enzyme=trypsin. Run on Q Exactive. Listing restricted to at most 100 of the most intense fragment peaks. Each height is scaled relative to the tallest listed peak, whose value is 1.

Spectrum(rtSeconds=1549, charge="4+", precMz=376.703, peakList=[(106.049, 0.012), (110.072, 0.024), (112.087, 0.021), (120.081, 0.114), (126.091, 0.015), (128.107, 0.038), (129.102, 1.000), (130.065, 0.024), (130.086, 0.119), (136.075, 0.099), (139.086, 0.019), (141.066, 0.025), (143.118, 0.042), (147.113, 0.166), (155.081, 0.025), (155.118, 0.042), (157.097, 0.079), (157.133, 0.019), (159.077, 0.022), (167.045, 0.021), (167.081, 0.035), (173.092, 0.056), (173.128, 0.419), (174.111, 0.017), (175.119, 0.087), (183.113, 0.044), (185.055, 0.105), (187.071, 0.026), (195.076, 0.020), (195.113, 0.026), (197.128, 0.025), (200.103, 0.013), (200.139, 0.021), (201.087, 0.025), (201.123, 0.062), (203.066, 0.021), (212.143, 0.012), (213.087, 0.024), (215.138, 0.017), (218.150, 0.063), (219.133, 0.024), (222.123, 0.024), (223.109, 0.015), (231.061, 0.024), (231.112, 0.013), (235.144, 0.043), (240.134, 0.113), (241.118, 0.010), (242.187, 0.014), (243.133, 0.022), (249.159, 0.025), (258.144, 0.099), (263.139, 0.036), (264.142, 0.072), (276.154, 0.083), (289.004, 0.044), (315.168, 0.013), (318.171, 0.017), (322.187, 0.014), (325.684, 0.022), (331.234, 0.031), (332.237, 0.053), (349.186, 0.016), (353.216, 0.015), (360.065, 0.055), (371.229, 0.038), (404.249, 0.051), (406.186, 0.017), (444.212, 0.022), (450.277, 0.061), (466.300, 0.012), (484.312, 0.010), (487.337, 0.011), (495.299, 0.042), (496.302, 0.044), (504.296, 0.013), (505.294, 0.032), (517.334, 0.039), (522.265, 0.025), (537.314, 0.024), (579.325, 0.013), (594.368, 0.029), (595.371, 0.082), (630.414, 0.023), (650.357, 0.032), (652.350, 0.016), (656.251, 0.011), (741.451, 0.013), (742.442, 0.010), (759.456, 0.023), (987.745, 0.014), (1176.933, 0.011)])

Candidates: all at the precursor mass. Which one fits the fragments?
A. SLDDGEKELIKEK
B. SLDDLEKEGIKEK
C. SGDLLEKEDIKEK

A, sequence SLDDGEKELIKEK. A count of matched b and y ions gives 9 for A, 7 for B and 4 for C.

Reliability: 99%
Peak assignments:
y1+: 147.113
y2+: 276.154
y3+: 404.249
y4+: 517.334
y5+: 630.414
y6+: 759.456
y9++: 537.314
y11++: 652.350
b2+: 201.123
y1-H2O+: 129.102
y1-NH3+: 130.086
y2-H2O+: 258.144
y6-H2O+: 741.451
y6-NH3+: 742.442
y6-H2O++: 371.229
b2-H2O+: 183.113
a2+: 173.128
int. GEK: 315.168
int. KELI: 484.312